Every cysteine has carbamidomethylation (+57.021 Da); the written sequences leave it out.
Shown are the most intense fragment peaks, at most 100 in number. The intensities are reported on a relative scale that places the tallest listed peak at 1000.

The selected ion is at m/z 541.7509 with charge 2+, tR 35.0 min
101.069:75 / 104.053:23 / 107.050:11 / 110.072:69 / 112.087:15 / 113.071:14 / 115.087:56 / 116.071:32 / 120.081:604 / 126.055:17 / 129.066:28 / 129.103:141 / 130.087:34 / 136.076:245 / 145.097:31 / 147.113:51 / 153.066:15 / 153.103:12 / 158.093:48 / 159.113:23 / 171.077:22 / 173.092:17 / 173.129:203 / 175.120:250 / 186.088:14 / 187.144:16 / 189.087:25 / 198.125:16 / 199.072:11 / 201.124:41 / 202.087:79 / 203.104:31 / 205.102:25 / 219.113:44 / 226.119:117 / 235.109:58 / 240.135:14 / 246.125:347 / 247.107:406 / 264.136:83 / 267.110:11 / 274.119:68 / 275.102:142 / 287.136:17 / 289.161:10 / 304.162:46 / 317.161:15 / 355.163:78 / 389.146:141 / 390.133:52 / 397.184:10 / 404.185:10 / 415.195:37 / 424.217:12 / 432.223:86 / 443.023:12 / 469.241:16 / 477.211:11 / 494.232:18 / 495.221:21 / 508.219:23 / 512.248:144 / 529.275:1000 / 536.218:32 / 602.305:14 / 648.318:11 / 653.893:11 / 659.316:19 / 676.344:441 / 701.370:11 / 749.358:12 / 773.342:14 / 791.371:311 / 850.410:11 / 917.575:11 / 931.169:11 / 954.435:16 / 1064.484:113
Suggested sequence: QYDFPQER, 99%
Theoretical neutral mass: 1081.4829 Da | Mass error: +4.0 ppm | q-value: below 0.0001 | Precursor neutral mass: 1081.487 Da | Order taken from the database: none
What each peak is: {"529.275": "y4+", "120.081": "immonium F", "676.344": "y5+", "791.371": "y6+", "175.120": "y1+", "136.076": "immonium Y", "512.248": "y4-NH3+", "275.102": "b2-NH3+", "389.146": "b3-H2O+", "226.119": "internal-PQ", "432.223": "y3+", "264.136": "a2+", "355.163": "internal-PQE", "274.119": "b2-H2O+", "390.133": "b3-NH3+", "158.093": "y1-NH3+", "304.162": "y2+", "415.195": "y3-NH3+", "536.218": "b4-H2O+", "659.316": "y5-NH3+", "287.136": "y2-NH3+", "198.125": "internal-PQ-CO", "954.435": "y7+", "112.087": "immonium R-NH3"}

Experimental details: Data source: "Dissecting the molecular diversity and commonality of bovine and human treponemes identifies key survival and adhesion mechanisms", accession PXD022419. Conditions of this sample: material: cell pellet. Protein cleavage by trypsin. The spectra were recorded on Q Exactive.